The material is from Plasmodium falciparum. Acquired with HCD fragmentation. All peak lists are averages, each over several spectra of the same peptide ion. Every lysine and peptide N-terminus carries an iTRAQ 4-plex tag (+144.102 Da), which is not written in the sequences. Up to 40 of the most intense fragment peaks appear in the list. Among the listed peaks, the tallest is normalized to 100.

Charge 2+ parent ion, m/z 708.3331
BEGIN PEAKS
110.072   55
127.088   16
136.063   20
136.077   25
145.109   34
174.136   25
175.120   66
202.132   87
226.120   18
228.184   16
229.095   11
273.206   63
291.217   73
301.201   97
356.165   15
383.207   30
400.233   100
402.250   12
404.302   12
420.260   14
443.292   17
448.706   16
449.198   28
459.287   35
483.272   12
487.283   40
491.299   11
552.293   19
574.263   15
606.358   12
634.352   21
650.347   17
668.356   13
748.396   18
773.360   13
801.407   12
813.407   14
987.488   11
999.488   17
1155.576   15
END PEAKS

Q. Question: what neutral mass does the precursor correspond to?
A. 1414.652 Da, calculated as (m/z − 1.00728) × 2.

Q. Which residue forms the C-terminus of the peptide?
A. Arginine (R)

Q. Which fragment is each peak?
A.
m/z 175.120: y1
m/z 400.233: y3
m/z 202.132: b1
m/z 301.201: b2
m/z 487.283: b3
m/z 634.352: b4
m/z 748.396: b5
m/z 383.207: y3-NH3
m/z 483.272: y4-H3PO4
m/z 174.136: a1
m/z 273.206: a2
m/z 459.287: a3
m/z 606.358: a4
m/z 226.120: internal PQ
m/z 145.109: cleaved tag

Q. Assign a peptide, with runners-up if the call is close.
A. GVWFNST(ph)PQR [90%]; else GVWFNS(ph)TPQR [5%]
The site of the modification is ambiguous.

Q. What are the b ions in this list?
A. b1, b2, b3, b4 and b5.

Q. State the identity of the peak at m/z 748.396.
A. The peak at m/z 748.396 comes from b5, that is, the first 5 residues (GVWFN), charge 1+.

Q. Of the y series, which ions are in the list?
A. y1 and y3.